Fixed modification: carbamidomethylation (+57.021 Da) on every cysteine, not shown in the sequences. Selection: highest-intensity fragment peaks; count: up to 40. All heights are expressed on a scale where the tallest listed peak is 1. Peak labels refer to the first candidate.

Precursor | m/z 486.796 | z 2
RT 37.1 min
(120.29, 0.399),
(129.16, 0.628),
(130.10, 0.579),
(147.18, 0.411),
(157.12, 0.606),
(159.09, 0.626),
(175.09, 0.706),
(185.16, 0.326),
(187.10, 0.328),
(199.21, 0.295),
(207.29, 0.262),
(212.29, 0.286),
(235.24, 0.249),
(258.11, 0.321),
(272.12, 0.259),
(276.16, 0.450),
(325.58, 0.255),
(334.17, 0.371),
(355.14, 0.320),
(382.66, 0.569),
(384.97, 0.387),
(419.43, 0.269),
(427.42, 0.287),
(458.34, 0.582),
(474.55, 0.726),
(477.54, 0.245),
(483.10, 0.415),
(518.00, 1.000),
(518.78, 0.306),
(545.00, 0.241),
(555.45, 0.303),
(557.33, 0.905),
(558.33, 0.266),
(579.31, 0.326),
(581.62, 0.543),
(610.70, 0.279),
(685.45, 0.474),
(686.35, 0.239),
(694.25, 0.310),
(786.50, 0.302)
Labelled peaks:
175.09  y1 +R
458.34  y4 +VAL
557.33  y5 +V
685.45  y6 +Q
786.50  y7 +T
187.10  b2 +VS
157.12  y1-H2O
159.09  a2
558.33  y5 13C
686.35  y6 13C
ID: VSTQVVALR
Confidence: confident
Mods: none
Chemical formula: C42H77N13O13
Share of listed intensity explained: 30%
Cleavages seen: 5 of 8
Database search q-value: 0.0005

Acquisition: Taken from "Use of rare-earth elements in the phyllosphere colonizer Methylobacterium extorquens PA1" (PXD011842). The biological source of the sample is Methylorubrum extorquens PA1. Sample details: strain: PA1; material: bacterial cells; setting: in planta (Arabidopsis thaliana phyllosphere). The peptides result from digestion with trypsin. These are HCD spectra acquired on Orbitrap Fusion. Fragment masses are of low resolution, good to about 0.5 m/z.